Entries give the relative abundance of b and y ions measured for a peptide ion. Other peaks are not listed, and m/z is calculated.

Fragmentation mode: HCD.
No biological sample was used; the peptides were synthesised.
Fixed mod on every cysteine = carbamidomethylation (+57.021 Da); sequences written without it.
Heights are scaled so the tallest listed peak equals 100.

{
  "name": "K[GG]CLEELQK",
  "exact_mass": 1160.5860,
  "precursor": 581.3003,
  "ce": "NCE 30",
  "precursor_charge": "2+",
  "peaks": {"147.113": [50, "y1"], "275.171": [30, "y2"], "387.676": [1, "b5(2+)"], "388.255": [26, "y3"], "403.176": [28, "b2"], "460.231": [2, "y7(2+)"], "516.260": [26, "b3"], "517.298": [28, "y4"], "645.302": [18, "b4"], "646.341": [40, "y5"], "759.425": [100, "y6"], "774.345": [37, "b5"], "887.429": [37, "b6"], "919.455": [77, "y7"], "1015.488": [20, "b7"]}
}

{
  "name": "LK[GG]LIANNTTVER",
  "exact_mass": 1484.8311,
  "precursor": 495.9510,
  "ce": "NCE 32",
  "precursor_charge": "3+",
  "peaks": {"175.119": [32, "y1"], "303.166": [4, "y5(2+)"], "304.162": [22, "y2"], "356.229": [21, "b2"], "403.230": [52, "y3"], "441.264": [4, "b7(2+)"], "469.313": [28, "b3"], "504.278": [100, "y4"], "582.397": [21, "b4"], "605.325": [42, "y5"], "653.434": [19, "b5"], "719.368": [19, "y6"], "767.477": [15, "b6"], "881.520": [4, "b7"], "904.448": [3, "y8"]}
}

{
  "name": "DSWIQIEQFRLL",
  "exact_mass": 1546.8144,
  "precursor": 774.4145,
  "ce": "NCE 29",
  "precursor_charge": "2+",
  "peaks": {"132.102": [9, "y1"], "245.186": [22, "y2"], "389.146": [66, "b3"], "401.287": [28, "y3"], "502.230": [31, "b4"], "523.803": [3, "y8(2+)"], "548.355": [27, "y4"], "630.288": [8, "b5"], "676.414": [32, "y5"], "743.372": [9, "b6"], "805.457": [76, "y6"], "918.541": [66, "y7"], "1046.599": [100, "y8"], "1159.683": [28, "y9"]}
}

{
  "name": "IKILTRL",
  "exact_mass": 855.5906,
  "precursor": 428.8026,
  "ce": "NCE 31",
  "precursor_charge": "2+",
  "peaks": {"242.186": [9, "b2"], "288.203": [1, "y2"], "355.270": [5, "b3"], "372.261": [16, "y6(2+)"], "389.251": [12, "y3"], "502.335": [55, "y4"], "615.419": [100, "y5"], "743.514": [16, "y6"]}
}

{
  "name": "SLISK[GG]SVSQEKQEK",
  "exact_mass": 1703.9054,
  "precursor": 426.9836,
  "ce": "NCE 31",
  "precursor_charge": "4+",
  "peaks": {"147.113": [43, "y1"], "201.123": [95, "b2"], "276.155": [9, "y2"], "404.214": [15, "y3"], "438.725": [45, "y7(2+)"], "464.576": [34, "y11(3+)"], "477.260": [9, "b12(3+)"], "488.259": [17, "y8(2+)"], "502.270": [24, "y12(3+)"], "531.775": [100, "y9(2+)"], "587.309": [7, "b10(2+)"], "652.844": [29, "y10(2+)"], "661.352": [27, "y5"], "696.360": [99, "y11(2+)"], "789.410": [11, "y6"], "876.442": [51, "y7"], "975.511": [11, "y8"], "1062.543": [32, "y9"]}
}

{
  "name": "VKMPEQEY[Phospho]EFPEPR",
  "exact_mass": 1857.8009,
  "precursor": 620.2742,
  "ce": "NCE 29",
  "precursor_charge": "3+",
  "peaks": {"175.119": [2, "y1"], "228.171": [13, "b2"], "249.637": [29, "y4(2+)"], "272.172": [38, "y2"], "323.171": [6, "y5(2+)"], "359.211": [10, "b3"], "401.214": [6, "y3"], "498.267": [100, "y4"], "543.222": [7, "b8(2+)"], "585.307": [4, "b5"], "607.744": [5, "b9(2+)"], "637.758": [1, "y9(2+)"], "645.336": [23, "y5"], "713.365": [4, "b6"], "750.806": [18, "y11(2+)"], "774.378": [15, "y6"], "816.326": [15, "y12(2+)"], "842.408": [9, "b7"], "880.373": [7, "y13(2+)"], "1017.408": [10, "y7"], "1085.437": [4, "b8"], "1146.450": [3, "y8"], "1214.480": [20, "b9"], "1361.548": [5, "b10"]}
}

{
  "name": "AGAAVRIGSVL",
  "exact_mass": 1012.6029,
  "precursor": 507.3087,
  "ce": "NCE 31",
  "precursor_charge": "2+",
  "peaks": {"129.066": [37, "b2"], "132.102": [66, "y1"], "200.103": [57, "b3"], "231.170": [20, "y2"], "271.140": [20, "b4"], "370.208": [4, "b5"], "392.227": [7, "b9(2+)"], "526.310": [24, "b6"], "639.394": [10, "b7"], "644.409": [52, "y6"], "696.415": [15, "b8"], "743.477": [88, "y7"], "783.447": [100, "b9"], "814.515": [89, "y8"], "882.516": [64, "b10"], "885.552": [31, "y9"], "942.573": [32, "y10"]}
}